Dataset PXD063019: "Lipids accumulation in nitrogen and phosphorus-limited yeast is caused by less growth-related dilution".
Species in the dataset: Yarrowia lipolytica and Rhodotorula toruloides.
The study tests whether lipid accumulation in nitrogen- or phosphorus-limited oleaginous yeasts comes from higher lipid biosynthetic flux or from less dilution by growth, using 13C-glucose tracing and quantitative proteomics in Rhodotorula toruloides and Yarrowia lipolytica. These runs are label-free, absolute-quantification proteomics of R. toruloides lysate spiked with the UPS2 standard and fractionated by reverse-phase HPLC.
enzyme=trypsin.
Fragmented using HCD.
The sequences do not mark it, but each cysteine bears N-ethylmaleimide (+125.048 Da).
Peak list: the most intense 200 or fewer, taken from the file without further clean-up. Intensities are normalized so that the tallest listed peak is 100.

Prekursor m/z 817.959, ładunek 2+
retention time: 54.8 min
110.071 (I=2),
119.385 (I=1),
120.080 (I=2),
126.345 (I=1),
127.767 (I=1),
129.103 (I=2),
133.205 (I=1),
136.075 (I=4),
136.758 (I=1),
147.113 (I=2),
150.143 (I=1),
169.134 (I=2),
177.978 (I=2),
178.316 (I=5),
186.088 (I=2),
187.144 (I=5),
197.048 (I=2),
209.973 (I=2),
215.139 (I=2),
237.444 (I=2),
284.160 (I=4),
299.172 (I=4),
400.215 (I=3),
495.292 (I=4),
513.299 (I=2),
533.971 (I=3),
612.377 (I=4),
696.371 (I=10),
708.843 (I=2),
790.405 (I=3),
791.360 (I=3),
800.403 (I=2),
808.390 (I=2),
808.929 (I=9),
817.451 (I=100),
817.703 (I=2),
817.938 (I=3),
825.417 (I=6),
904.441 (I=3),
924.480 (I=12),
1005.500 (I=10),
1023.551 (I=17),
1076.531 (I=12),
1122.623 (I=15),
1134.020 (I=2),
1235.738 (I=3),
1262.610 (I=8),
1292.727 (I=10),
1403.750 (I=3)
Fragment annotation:
1023.551  y9
1122.623  y10
924.480  y8
696.371  y6
1292.727  y12
825.417  y7
187.144  a2
612.377  b6
495.292  b5-H2O
299.172  int. LQG
1403.750  y13-NH3
400.215  b4
215.139  b2
110.071  immonium H
808.390  y7-NH3
129.103  y1-H2O
147.113  y1
513.299  b5
186.088  int. QG
Call: TLQGLVVVEPEHVSK
Confidence: confident
Chemical formula: C73H123N19O23
Monoisotopic mass: 1633.9039 Da
Precursor neutral mass: 1633.903 Da